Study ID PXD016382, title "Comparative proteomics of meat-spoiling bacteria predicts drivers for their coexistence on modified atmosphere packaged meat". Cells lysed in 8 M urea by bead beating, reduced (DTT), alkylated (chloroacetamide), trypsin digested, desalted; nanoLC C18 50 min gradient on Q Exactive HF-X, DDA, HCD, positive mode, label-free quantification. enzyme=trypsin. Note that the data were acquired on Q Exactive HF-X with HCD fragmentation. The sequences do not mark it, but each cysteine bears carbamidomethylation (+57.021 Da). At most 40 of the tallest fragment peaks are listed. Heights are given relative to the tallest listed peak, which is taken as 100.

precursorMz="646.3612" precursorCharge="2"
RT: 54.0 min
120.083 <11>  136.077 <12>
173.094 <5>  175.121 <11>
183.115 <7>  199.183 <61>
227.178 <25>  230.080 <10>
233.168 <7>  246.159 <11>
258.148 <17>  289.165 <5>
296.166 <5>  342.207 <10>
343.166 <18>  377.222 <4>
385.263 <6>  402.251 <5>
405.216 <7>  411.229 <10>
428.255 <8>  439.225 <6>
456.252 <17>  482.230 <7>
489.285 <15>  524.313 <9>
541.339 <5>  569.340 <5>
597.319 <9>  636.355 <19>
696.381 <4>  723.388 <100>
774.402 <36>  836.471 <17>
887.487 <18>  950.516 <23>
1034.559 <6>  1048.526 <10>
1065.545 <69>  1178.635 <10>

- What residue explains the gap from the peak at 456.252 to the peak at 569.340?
  For a gap of 113.088, the match is leucine or isoleucine (L/I), with residue mass 113.084.

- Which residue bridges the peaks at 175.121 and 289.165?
  The separation is 114.044, consistent with asparagine (N) at residue mass 114.043.

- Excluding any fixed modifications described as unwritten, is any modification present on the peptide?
  Nope.

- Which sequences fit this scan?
    ILDNISFSLNR, 99%

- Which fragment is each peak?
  {"175.121": "y1", "289.165": "y2", "402.251": "y3", "489.285": "y4", "636.355": "y5", "723.388": "y6", "836.471": "y7", "950.516": "y8", "1065.545": "y9", "1178.635": "y10", "227.178": "b2", "342.207": "b3", "456.252": "b4", "569.340": "b5", "1048.526": "y9-NH3", "439.225": "b4-NH3", "199.183": "a2", "428.255": "a4", "541.339": "a5", "230.080": "int(DN)", "343.166": "int(LDN)", "120.083": "imm F"}

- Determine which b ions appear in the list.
  b2, b3, b4 and b5.

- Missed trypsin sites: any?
  No missed sites.